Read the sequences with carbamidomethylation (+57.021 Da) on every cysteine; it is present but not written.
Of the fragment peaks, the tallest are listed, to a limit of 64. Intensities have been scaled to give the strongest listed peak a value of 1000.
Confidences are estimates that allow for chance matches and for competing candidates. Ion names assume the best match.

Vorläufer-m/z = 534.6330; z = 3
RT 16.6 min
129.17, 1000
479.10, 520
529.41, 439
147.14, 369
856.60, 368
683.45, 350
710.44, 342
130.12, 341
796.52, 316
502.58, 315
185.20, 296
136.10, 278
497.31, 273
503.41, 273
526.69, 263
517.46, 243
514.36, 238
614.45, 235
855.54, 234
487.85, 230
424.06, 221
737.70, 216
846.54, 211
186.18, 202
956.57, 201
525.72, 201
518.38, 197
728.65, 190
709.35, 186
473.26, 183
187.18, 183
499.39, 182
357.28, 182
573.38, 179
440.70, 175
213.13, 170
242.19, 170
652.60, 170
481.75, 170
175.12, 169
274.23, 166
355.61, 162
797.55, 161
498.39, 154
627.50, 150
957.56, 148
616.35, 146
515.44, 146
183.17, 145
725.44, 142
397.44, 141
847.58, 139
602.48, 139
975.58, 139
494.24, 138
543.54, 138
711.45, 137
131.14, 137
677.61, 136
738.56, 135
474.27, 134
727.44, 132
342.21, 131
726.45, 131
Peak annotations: y1 = 147.14; y4 = 502.58; y5 = 616.35; y7 = 846.54; y7^2+ = 424.06; y8 = 975.58; y11^2+ = 652.60; y13^2+ = 737.70; b5 = 514.36; b6 = 627.50; y1-18 = 129.17; y3-17 = 357.28; y6-18 = 727.44; b5-17 = 497.31; b13^2+ or y13-18^2+ = 728.65; y7 M+1 = 847.58
Rank 1: KGISQLETENKNLK
P(correct): 99%
Mods: none; Chemical formula: C68H120N20O24; Calculated mass: 1600.8784 Da; Matched intensity: 29%; Cleavages seen: 8 of 13; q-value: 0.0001; Source protein: Uncharacterized protein (A0A913XQA7); Position in protein: 2262-2275; Precursor neutral mass: 1600.877 Da; Residues whose order the peaks leave open: G2-I3, S4-Q5, T8-E9, K11-L13

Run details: Sample from Exaiptasia diaphana. Experimental condition: material: host tissue fraction (symbionts removed). Digestion was done with trypsin. Peptides were fragmented with HCD and the spectra were recorded on Orbitrap Fusion Lumos. Fragment masses are of low resolution, good to about 0.5 m/z.